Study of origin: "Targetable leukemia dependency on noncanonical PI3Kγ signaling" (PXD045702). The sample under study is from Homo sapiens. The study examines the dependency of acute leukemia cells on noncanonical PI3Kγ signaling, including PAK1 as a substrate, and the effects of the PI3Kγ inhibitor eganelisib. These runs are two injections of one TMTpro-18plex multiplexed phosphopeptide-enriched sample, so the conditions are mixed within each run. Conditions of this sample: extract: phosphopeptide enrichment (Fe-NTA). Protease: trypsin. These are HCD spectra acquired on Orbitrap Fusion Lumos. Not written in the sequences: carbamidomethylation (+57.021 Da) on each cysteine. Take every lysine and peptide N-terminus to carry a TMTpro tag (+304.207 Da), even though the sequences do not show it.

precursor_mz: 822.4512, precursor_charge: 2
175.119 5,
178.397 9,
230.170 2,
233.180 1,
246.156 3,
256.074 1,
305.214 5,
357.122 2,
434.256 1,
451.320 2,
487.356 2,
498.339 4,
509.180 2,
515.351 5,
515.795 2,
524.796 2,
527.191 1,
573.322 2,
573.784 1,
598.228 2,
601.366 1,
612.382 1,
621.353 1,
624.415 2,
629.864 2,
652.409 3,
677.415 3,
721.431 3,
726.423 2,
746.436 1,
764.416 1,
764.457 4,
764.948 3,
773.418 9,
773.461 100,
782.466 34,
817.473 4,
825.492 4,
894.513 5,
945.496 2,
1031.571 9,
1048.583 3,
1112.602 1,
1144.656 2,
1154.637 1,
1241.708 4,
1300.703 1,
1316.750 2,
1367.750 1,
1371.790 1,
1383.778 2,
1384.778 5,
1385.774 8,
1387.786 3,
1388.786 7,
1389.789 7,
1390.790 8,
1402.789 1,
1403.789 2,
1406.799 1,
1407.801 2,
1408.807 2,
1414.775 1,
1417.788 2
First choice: PLHS(+79.97)VNNPILR, high
Theoretical neutral mass: 1642.8881 Da | Matched intensity: 51% | Cleavages seen: 7 of 10 | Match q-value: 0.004 | From protein: MAP kinase-activated protein kinase 5 (MAPKAPK5, Q8IW41) | Protein's organism: Homo sapiens | Neutral mass: 1642.888 Da
Annotation: 175.119 [y1], 498.339 [y4], 612.382 [y5], 726.423 [y6], 825.492 [y7], 515.351 [b2], 652.409 [b3], 573.784 [b7^2], 894.513 [y8-H3PO4], 1031.571 [y9-H3PO4], 1144.656 [y10-H3PO4], 721.431 [b4-H3PO4], 1048.583 [b7-H3PO4], 524.796 [b7-H3PO4^2], 573.322 [b8-H3PO4^2], 629.864 [b9-H3PO4^2], 487.356 [a2], 624.415 [a3], 773.461 [parent-H3PO4^2], 305.214 [cleaved tag]